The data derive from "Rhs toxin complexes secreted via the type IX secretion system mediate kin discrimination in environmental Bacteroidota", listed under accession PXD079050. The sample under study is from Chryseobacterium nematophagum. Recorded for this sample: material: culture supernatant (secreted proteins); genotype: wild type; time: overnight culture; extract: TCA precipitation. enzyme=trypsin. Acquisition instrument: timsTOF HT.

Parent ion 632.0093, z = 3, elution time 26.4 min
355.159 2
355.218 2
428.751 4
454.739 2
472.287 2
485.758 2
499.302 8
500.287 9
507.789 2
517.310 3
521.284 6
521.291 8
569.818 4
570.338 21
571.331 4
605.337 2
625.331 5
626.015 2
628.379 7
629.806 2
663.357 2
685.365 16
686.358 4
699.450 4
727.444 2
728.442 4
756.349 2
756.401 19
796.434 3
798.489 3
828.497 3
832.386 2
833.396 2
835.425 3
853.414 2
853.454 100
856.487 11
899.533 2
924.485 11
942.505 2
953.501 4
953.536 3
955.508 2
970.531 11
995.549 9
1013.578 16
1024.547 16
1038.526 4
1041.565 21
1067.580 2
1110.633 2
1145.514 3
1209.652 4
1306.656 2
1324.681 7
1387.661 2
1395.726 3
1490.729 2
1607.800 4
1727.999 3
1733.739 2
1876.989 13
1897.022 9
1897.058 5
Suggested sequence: IRTEKVENAPADAPNIR (near certain)
Formula: C80H136N26O27; Calculated mass: 1893.0068 Da; Error: -0.4 ppm; Explained intensity: 75%; Protein's organism: Chryseobacterium nematophagum
Peak annotations:
355.159 2 internal APAD
355.218 2 b6-18^2+
428.751 4 b7^2+
454.739 2 ?
472.287 2 a4
485.758 2 ?
499.302 8 y4
500.287 9 b4
507.789 2 ?
517.310 3 ?
521.284 6 ?
521.291 8 b9^2+
569.818 4 b10^2+
570.338 21 y5
571.331 4 ?
605.337 2 b11^2+
625.331 5 ?
626.015 2 precursor-18^3+
628.379 7 b5
629.806 2 ?
663.357 2 ?
685.365 16 y6
686.358 4 ?
699.450 4 a6
727.444 2 b6
728.442 4 ?
756.349 2 ?
756.401 19 y7
796.434 3 ?
798.489 3 ?
828.497 3 a7
832.386 2 ?
833.396 2 ?
835.425 3 ?
853.414 2 ?
853.454 100 y8
856.487 11 b7
899.533 2 ?
924.485 11 y9
942.505 2 ?
953.501 4 b8-17
953.536 3 ?
955.508 2 ?
970.531 11 b8
995.549 9 ?
1013.578 16 a9
1024.547 16 b9-17
1038.526 4 y10
1041.565 21 b9
1067.580 2 ?
1110.633 2 ?
1145.514 3 ?
1209.652 4 b11
1306.656 2 b12-18
1324.681 7 b12
1387.661 2 ?
1395.726 3 b13
1490.729 2 ?
1607.800 4 y15-17
1727.999 3 ?
1733.739 2 ?
1876.989 13 ?
1897.022 9 ?
1897.058 5 ?